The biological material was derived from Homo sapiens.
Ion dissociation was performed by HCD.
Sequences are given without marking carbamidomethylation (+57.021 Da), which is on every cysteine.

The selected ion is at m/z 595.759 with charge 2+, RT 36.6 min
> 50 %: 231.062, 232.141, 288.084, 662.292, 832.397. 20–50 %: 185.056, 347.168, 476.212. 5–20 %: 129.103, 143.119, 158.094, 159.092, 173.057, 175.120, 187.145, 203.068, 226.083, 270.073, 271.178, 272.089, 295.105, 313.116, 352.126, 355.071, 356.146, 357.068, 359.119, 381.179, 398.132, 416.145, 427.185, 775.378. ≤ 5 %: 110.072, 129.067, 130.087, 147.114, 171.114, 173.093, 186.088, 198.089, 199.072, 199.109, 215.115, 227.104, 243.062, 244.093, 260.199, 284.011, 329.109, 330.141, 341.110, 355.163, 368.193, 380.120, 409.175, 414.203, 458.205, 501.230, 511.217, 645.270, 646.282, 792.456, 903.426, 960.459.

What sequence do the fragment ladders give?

Taking the precursor at m/z 595.759 with its charge of 2+, we get a neutral mass of 1189.503 Da.

For the y series, read from the C-terminus and start from water plus a proton (19.018):
y1 175.120: +156.102 = R
y2 232.141: +57.021 = G
y3 347.168: +115.027 = D
y4 476.212: +129.044 = E
y5 662.292: +186.080 = W
y6 775.378: +113.086 = L/I
y7 832.397: +57.019 = G
y? 960.459: +128.062 = a gap that fits Q, or A + G (order open)
Interval from the last y ion to the full peptide (MH+): 230.05 = maybe D + D

The b-ion series, read from the N-terminus, with a start of 1.007 (one proton):
b2 231.062: +230.055 = maybe D + D
b3 288.084: +57.022 = G
b4 359.119: +71.035 = A
b5 416.145: +57.026 = G

What the steps support is (230.055 Da)GAGLWEDGR; they leave the rest open. Mass does not tell L from I, so L stands for either.

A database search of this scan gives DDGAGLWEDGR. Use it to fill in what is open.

DD weighs 230.054, for the gap of 230.055.
Total: 1189.500 Da calculated, 1189.503 Da from the precursor.

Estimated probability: 99%
Peak assignments:
m/z 129.067: internal-GA
m/z 143.119: internal-GL-CO
m/z 158.094: y1-NH3
m/z 159.092: imm. W
m/z 171.114: internal-GL
m/z 173.057: internal-DG
m/z 175.120: y1
m/z 186.088: internal-GAG
m/z 203.068: a2
m/z 215.115: y2-NH3
m/z 231.062: b2
m/z 232.141: y2
m/z 244.093: internal-DGA
m/z 270.073: b3-H2O
m/z 288.084: b3
m/z 330.141: y3-NH3
m/z 341.110: b4-H2O
m/z 347.168: y3
m/z 359.119: b4
m/z 398.132: b5-H2O
m/z 416.145: b5
m/z 458.205: y4-H2O
m/z 476.212: y4
m/z 511.217: b6-H2O
m/z 645.270: y5-NH3
m/z 662.292: y5
m/z 775.378: y6
m/z 832.397: y7
m/z 960.459: y9